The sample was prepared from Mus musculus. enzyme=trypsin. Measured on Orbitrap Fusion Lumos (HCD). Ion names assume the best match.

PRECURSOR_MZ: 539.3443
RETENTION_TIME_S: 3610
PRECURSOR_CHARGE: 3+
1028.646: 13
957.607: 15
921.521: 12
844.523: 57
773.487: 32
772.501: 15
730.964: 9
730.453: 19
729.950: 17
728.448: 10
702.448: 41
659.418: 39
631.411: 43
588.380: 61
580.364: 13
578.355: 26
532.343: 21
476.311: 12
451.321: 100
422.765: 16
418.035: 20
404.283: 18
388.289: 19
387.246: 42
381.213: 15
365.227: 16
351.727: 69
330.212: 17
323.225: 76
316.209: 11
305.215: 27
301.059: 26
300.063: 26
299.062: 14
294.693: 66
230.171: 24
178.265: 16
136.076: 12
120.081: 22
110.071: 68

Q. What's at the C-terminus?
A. Lysine, written K.

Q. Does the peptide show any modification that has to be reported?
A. Affirmative: a TMTpro tag on the N-terminus and a TMTpro tag on K11.

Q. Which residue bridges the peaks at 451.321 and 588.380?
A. gap=137.059; residue=histidine (H); residue mass=137.059

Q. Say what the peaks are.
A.
451.321  y1
588.380  y2
294.693  y2²⁺
659.418  y3
330.212  y3²⁺
772.501  y4
404.283  b1
532.343  b3
631.411  b4
702.448  b5
773.487  b6
844.523  b7
957.607  b8
1028.646  b9
110.071  Imm-H
305.215  cleaved tag

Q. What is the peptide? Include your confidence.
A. [+304.2071]-VAGVAAALAHK[+304.2071], 0.99

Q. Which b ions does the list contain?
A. b1, b3, b4, b5, b6, b7, b8 and b9.

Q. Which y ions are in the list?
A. y1, y2, y3 and y4.

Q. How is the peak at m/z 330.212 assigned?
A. For m/z 330.212, the assignment is y3²⁺: the last 3 residues (AHK), charge 2+.